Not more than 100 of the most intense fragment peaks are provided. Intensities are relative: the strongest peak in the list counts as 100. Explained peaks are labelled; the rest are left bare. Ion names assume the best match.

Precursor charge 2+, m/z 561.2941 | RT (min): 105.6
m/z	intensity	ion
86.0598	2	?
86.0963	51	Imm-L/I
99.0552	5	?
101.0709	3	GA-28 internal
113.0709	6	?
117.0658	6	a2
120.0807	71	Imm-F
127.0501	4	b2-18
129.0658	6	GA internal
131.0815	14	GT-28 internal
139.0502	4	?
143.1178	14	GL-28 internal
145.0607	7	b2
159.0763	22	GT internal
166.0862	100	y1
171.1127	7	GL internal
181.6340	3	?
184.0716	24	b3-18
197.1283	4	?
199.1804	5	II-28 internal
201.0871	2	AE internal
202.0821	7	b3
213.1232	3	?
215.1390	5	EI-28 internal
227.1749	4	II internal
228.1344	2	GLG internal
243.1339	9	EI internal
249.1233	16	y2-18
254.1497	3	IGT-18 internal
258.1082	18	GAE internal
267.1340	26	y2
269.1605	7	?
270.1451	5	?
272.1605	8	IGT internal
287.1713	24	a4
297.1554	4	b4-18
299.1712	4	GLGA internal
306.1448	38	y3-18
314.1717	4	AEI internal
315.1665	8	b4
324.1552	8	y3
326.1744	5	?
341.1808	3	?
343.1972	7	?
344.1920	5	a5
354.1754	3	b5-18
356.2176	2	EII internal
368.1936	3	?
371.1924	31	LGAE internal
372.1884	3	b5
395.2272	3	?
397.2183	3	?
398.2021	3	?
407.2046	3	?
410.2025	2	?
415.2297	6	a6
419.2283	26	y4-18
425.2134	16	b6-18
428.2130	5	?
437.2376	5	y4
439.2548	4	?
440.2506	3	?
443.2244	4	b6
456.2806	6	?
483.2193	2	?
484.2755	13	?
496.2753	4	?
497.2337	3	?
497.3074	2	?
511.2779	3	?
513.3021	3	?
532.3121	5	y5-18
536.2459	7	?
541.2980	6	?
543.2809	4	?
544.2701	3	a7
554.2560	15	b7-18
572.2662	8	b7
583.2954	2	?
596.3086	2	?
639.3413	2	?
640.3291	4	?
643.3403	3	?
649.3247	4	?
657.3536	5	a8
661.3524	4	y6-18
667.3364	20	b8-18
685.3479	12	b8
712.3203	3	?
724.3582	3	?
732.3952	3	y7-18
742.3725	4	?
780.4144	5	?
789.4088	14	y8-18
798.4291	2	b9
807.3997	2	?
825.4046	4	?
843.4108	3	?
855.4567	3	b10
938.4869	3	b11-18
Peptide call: GSGLGAEIIGTF
Confidence: almost certain, 99%
Modifications: none
Chemical formula: C50H80N12O17
Theoretical neutral mass: 1120.5764 Da
Intensity explained: 80%
Backbone bonds with an ion: 10 of 11
Residues the ladder does not order: G1-S2

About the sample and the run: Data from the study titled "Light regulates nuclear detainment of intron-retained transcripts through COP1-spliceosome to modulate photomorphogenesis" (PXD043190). Material from Arabidopsis thaliana was analysed. Recorded for this sample: genotype: DCS2 overexpression (YFP tag); treatment: immunoprecipitation bait DCS2 (YFP tag). Cleaved with trypsin. The peptide ions were fragmented by HCD; the mass spectrometer was Orbitrap Fusion.